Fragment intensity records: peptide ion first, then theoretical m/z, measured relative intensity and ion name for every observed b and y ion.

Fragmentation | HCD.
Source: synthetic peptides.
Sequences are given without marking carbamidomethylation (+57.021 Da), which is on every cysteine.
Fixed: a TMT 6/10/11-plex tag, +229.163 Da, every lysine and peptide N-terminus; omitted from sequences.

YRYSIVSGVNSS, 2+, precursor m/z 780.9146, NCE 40
1. 106.05 / 80 [y1]
2. 193.08 / 250 [y2]
3. 307.12 / 60 [y3]
4. 393.23 / 100 [b1]
5. 506.29 / 320 [b6++]
6. 549.33 / 160 [b2]
7. 549.81 / 470 [b7++]
8. 578.32 / 999 [b8++]
9. 627.86 / 170 [b9++]
10. 684.88 / 250 [b10++]
11. 712.40 / 30 [b3]
12. 728.39 / 30 [b11++]
13. 799.43 / 140 [b4]
14. 912.51 / 240 [b5]
15. 1011.58 / 100 [b6]
16. 1098.61 / 80 [b7]
17. 1155.64 / 450 [b8]
18. 1254.70 / 50 [b9]
19. 1368.75 / 40 [b10]

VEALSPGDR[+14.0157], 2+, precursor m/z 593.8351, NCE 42
1. 189.13 / 999 [y1]
2. 304.16 / 30 [y2]
3. 329.24 / 250 [b1]
4. 361.18 / 10 [y3]
5. 529.32 / 470 [b3]
6. 545.27 / 90 [y5]
7. 642.40 / 320 [b4]
8. 658.35 / 60 [y6]
9. 729.43 / 330 [b5]
10. 858.43 / 200 [y8]
11. 883.51 / 20 [b7]
12. 998.54 / 70 [b8]

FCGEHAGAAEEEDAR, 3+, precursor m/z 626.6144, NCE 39
1. 175.12 / 220 [y1]
2. 246.16 / 919 [y2]
3. 361.18 / 70 [y3]
4. 377.24 / 80 [b1]
5. 430.70 / 809 [b5++]
6. 466.22 / 200 [b6++]
7. 490.23 / 70 [y4]
8. 494.73 / 440 [b7++]
9. 530.25 / 170 [b8++]
10. 537.27 / 90 [b2]
11. 565.77 / 70 [b9++]
12. 578.25 / 20 [y11++]
13. 594.29 / 200 [b3]
14. 619.27 / 110 [y5]
15. 630.29 / 50 [b10++]
16. 694.81 / 30 [b11++]
17. 723.33 / 999 [b4]
18. 748.31 / 110 [y6]
19. 759.33 / 10 [b12++]
20. 816.84 / 30 [b13++]
21. 819.35 / 170 [y7]
22. 860.39 / 60 [b5]
23. 890.39 / 100 [y8]
24. 947.41 / 440 [y9]
25. 1018.44 / 260 [y10]
26. 1155.50 / 20 [y11]

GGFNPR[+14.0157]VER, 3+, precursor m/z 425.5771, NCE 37
1. 175.12 / 999 [y1]
2. 287.19 / 100 [b1]
3. 304.16 / 220 [y2]
4. 335.70 / 250 [y5++]
5. 344.21 / 769 [b2]
6. 392.72 / 50 [y6++]
7. 403.23 / 739 [y3]
8. 436.75 / 130 [b6++]
9. 466.26 / 30 [y7++]
10. 491.28 / 799 [b3]
11. 494.77 / 100 [y8++]
12. 550.81 / 340 [b8++]
13. 605.32 / 839 [b4]
14. 702.38 / 50 [b5]

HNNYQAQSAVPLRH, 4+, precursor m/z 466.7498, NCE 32
1. 156.08 / 270 [y1]
2. 241.14 / 10 [b2++]
3. 261.66 / 260 [y4++]
4. 298.16 / 130 [b3++]
5. 311.20 / 10 [y5++]
6. 312.18 / 30 [y2]
7. 379.69 / 90 [b4++]
8. 425.26 / 90 [y3]
9. 443.72 / 390 [b5++]
10. 454.26 / 20 [y8++]
11. 479.24 / 330 [b6++]
12. 481.27 / 20 [b2]
13. 522.31 / 999 [y4]
14. 543.27 / 170 [b7++]
15. 570.31 / 40 [b13+++]
16. 586.79 / 150 [b8++]
17. 595.32 / 60 [b3]
18. 621.38 / 90 [y5]
19. 692.42 / 30 [y6]
20. 758.38 / 80 [b4]
21. 779.45 / 50 [y7]
22. 886.44 / 90 [b5]
23. 957.47 / 60 [b6]

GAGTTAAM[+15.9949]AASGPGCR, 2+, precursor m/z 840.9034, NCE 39
1. 175.12 / 922 [y1]
2. 287.19 / 933 [b1]
3. 335.15 / 110 [y2]
4. 358.23 / 999 [b2]
5. 392.17 / 44 [y3]
6. 415.25 / 637 [b3]
7. 489.22 / 505 [y4]
8. 516.30 / 680 [b4]
9. 546.25 / 867 [y5]
10. 617.35 / 680 [b5]
11. 633.28 / 384 [y6]
12. 688.38 / 867 [b6]
13. 704.31 / 351 [y7]
14. 759.42 / 966 [b7]
15. 775.35 / 604 [y8]
16. 906.46 / 99 [b8]
17. 922.39 / 44 [y9]
18. 977.49 / 99 [b9]
19. 993.42 / 33 [y10]
20. 1048.53 / 66 [b10]
21. 1064.46 / 33 [y11]
22. 1135.56 / 44 [b11]
23. 1165.51 / 22 [y12]
24. 1192.58 / 33 [b12]
25. 1323.58 / 22 [y14]

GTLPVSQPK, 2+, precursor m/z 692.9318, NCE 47
1. 287.19 / 180 [b1]
2. 376.28 / 150 [y1]
3. 388.24 / 629 [b2]
4. 473.33 / 999 [y2]
5. 501.32 / 480 [b3]
6. 598.38 / 50 [b4]
7. 601.39 / 20 [y3]
8. 688.42 / 70 [y4]
9. 697.44 / 70 [b5]
10. 784.48 / 50 [b6]
11. 787.49 / 20 [y5]
12. 884.54 / 80 [y6]
13. 912.54 / 20 [b7]

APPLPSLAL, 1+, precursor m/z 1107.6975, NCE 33
1. 301.21 / 330 [b1]
2. 398.26 / 130 [b2]
3. 495.31 / 20 [b3]
4. 500.31 / 190 [y5]
5. 608.40 / 350 [b4]
6. 613.39 / 20 [y6]
7. 710.44 / 30 [y7]
8. 792.48 / 40 [b6]
9. 807.50 / 999 [y8]
10. 905.57 / 50 [b7]
11. 976.60 / 40 [b8]

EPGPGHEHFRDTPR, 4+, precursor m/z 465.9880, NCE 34
1. 175.12 / 130 [y1]
2. 272.17 / 50 [y2]
3. 322.68 / 20 [y5++]
4. 359.21 / 809 [b1]
5. 373.22 / 210 [y3]
6. 396.21 / 50 [y6++]
7. 398.86 / 390 [y9+++]
8. 402.71 / 60 [b6++]
9. 417.87 / 50 [y10+++]
10. 450.22 / 410 [y11+++]
11. 456.27 / 60 [b2]
12. 458.57 / 10 [b10+++]
13. 464.74 / 300 [y7++]
14. 467.24 / 150 [b7++]
15. 469.23 / 40 [y12+++]
16. 488.25 / 50 [y4]
17. 496.91 / 70 [b11+++]
18. 501.58 / 150 [y13+++]
19. 513.29 / 999 [b3]
20. 529.26 / 440 [y8++]
21. 530.59 / 10 [b12+++]
22. 535.76 / 20 [b8++]
23. 597.79 / 360 [y9++]
24. 610.34 / 10 [b4]
25. 626.30 / 629 [y10++]
26. 667.36 / 240 [b5]
27. 674.83 / 210 [y11++]
28. 703.34 / 100 [y12++]
29. 751.87 / 20 [y13++]

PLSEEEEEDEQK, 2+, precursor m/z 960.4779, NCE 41
1. 327.22 / 100 [b1]
2. 376.28 / 999 [y1]
3. 440.31 / 729 [b2]
4. 504.33 / 549 [y2]
5. 527.34 / 430 [b3]
6. 633.38 / 599 [y3]
7. 656.38 / 380 [b4]
8. 748.40 / 200 [y4]
9. 785.42 / 300 [b5]
10. 877.45 / 130 [y5]
11. 914.47 / 200 [b6]
12. 1043.51 / 100 [b7]
13. 1172.55 / 50 [b8]
14. 1287.58 / 110 [b9]

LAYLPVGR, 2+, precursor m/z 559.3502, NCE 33
1. 175.12 / 549 [y1]
2. 232.14 / 80 [y2]
3. 271.18 / 40 [y5++]
4. 331.21 / 10 [y3]
5. 343.25 / 589 [b1]
6. 414.29 / 370 [b2]
7. 428.26 / 280 [y4]
8. 541.35 / 170 [y5]
9. 577.35 / 669 [b3]
10. 690.44 / 999 [b4]
11. 704.41 / 240 [y6]
12. 775.45 / 559 [y7]
13. 787.49 / 40 [b5]
14. 886.56 / 170 [b6]
15. 943.58 / 120 [b7]

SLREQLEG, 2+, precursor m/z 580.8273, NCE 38
1. 205.08 / 90 [y2]
2. 317.20 / 180 [b1]
3. 318.17 / 90 [y3]
4. 358.22 / 390 [b4++]
5. 422.25 / 490 [b5++]
6. 430.29 / 220 [b2]
7. 446.22 / 30 [y4]
8. 478.79 / 250 [b6++]
9. 543.31 / 999 [b7++]
10. 586.39 / 60 [b3]
11. 715.43 / 210 [b4]
12. 731.37 / 60 [y6]
13. 843.49 / 80 [b5]
14. 844.45 / 140 [y7]
15. 956.57 / 40 [b6]